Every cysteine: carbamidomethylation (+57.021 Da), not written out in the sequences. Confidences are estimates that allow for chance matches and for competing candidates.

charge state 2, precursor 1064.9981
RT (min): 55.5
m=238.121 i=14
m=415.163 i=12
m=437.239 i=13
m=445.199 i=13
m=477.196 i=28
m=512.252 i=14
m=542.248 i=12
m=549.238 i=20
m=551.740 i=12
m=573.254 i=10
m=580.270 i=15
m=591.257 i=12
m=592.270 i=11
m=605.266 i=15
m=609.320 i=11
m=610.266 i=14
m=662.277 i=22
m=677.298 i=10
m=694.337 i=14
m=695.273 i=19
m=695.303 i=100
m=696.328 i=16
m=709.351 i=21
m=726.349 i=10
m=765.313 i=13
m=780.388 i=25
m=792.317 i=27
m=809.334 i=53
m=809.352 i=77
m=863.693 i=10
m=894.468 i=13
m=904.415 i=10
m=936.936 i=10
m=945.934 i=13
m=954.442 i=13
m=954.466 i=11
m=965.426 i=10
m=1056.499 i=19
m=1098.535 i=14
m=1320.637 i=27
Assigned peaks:
b(6)	695.303
b(7)	809.352
b(4)	477.196
y(13)	1320.637
b(7)-NH3	792.317
y(8)	780.388
y(7)	709.351
y(4)	437.239
b(6)-H2O	677.298
Hits:
* AEEFAFNPSQDLATGNLTGF | 0.90
Formula: C95H137N23O33
Theoretical neutral mass: 2127.9749 Da
Mass error: +3.2 ppm
Explained intensity: 42%
Bonds covered: 6 of 19
Organism: Caulobacter vibrioides
Observed mass: 2127.982 Da
Order not shown by the fragments: A1-F4, A5-F6, P8-L12, T14-N16, L17-F20

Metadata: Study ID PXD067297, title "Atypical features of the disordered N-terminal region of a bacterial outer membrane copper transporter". Sample source (organism): Caulobacter vibrioides NA1000. Recorded for this sample: strain: NA1000; medium: PYE. The sample was digested using trypsin. Run on timsTOF Pro.